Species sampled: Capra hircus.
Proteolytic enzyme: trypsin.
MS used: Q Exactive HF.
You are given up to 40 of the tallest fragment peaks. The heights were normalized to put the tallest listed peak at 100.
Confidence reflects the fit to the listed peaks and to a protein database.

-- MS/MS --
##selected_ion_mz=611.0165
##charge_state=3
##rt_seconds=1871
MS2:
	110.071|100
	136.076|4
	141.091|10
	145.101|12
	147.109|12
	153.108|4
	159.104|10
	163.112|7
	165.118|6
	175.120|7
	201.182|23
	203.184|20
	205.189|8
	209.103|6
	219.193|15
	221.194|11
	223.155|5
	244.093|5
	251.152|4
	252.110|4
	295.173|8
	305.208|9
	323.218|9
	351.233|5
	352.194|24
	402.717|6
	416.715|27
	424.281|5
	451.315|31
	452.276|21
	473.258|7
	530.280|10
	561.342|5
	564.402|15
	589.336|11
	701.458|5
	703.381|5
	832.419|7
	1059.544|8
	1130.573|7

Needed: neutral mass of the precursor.
From (m/z − 1.00728) × 3 we get 1830.028 Da.

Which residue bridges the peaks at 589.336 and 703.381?
It works out to 114.045, which fits asparagine (N) (residue mass 114.043).

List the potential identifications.
[iTRAQ8plex]-FHNELNAHIK[iTRAQ8plex], 99%

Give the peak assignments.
[(451.315, "y1"), (564.402, "y2"), (701.458, "y3"), (351.233, "y3^2"), (452.276, "b1"), (589.336, "b2"), (295.173, "b2^2"), (703.381, "b3"), (352.194, "b3^2"), (832.419, "b4"), (416.715, "b4^2"), (473.258, "b5^2"), (1059.544, "b6"), (530.280, "b6^2"), (1130.573, "b7"), (424.281, "a1"), (561.342, "a2"), (209.103, "int(AH)"), (244.093, "int(NE)"), (252.110, "int(HN)"), (110.071, "immonium H")]